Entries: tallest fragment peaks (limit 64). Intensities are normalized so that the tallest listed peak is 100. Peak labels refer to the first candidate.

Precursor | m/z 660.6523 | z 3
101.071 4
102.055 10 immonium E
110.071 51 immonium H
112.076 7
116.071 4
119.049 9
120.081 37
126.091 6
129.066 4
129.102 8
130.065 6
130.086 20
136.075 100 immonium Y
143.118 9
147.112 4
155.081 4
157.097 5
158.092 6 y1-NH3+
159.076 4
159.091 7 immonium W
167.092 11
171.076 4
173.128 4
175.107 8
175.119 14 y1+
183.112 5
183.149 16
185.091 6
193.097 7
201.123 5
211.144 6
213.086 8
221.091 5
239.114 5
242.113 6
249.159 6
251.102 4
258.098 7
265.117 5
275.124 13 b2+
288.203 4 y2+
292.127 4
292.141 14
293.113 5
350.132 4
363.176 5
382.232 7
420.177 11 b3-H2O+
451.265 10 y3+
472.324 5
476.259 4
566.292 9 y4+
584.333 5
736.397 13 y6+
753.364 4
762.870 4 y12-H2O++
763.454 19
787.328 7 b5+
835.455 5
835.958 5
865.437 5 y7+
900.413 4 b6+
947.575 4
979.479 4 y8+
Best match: HHYWYLTNEGIDYLR (99%)
Modifications: none | Calculated monoisotopic mass: 1978.9326 Da | Precursor mass error: +1.2 ppm | Share of listed intensity explained: 45% | From protein: 40S ribosomal protein S10, putative (bma-rps-10, A0A0K0J8D0) | Protein positions: 64-78 | Protein's organism: Brugia malayi | Neutral mass: 1978.935 Da | Stretches of unproven order: Y3-Y5, G10-I11

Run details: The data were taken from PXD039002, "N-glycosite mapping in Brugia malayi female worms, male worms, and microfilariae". The sample originates from Brugia malayi. Enzymatic digestion was performed using trypsin. The peptide ions were fragmented by HCD; the mass spectrometer was Q Exactive.